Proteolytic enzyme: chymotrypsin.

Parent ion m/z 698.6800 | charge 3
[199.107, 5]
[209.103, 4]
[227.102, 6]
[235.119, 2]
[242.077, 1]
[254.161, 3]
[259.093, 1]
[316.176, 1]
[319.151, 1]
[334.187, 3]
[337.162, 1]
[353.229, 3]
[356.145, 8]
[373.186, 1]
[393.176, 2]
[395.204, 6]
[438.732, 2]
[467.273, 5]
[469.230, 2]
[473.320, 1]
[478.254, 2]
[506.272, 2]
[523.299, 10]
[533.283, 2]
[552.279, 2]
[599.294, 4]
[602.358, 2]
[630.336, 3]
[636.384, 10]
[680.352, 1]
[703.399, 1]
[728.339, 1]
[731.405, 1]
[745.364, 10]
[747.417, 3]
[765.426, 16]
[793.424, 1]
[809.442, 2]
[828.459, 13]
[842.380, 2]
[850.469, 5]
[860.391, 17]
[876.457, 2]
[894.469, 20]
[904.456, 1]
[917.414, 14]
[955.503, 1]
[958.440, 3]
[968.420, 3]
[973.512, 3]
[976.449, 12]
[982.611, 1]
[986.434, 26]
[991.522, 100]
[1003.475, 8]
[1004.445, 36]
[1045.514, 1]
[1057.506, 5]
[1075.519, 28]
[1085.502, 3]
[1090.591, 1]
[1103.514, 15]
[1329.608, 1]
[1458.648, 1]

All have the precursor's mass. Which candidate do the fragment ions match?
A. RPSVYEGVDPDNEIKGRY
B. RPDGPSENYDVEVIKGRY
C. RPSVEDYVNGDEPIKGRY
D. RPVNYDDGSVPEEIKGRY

The answer is RPVNYDDGSVPEEIKGRY, option D.

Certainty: very strong, 99%
Matched peaks:
199.107: PE-CO internal
227.102: PE internal
254.161: b2
259.093: EE internal
353.229: b3
356.145: PEE internal
373.186: b6^2
395.204: y3
438.732: y7-H2O^2
467.273: b4
469.230: PEEI internal
506.272: y4-NH3
523.299: y4
630.336: b5
636.384: y5
728.339: b6-NH3
745.364: b6
747.417: y6-H2O
765.426: y6
842.380: b7-H2O
860.391: b7
876.457: y7-H2O
894.469: y7
917.414: b8
973.512: y8-H2O
976.449: a9
986.434: b9-H2O
991.522: y8
1004.445: b9
1075.519: a10
1085.502: b10-H2O
1090.591: y9
1103.514: b10
1329.608: b12
1458.648: b13